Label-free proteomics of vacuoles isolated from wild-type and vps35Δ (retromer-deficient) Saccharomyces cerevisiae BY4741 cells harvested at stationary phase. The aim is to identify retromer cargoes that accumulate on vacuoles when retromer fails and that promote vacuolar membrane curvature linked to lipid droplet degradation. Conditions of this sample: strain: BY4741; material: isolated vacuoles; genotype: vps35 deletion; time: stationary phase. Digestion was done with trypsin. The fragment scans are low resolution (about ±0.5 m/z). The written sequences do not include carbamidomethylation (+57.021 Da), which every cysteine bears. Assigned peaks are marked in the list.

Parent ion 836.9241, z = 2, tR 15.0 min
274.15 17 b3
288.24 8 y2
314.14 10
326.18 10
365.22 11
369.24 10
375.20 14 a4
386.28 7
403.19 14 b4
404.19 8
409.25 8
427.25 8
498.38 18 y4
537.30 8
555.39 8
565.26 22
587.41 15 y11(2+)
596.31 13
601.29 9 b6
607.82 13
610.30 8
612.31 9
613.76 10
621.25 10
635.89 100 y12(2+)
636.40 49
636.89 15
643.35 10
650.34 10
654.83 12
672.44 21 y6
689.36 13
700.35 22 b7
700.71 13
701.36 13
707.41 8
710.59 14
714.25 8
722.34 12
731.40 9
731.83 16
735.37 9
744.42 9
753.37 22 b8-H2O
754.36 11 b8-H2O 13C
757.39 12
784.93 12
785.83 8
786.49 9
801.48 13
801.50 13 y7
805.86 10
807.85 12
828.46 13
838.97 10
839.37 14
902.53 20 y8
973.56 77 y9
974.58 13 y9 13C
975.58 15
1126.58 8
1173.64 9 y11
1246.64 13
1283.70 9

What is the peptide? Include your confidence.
{"SADEPTVATESSPLIR": "99%"}

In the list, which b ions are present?
b3, b4, b6 and b7.

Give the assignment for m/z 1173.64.
m/z 1173.64 is y11: the last 11 residues (TVATESSPLIR), charge 1+.

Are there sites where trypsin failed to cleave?
There are none.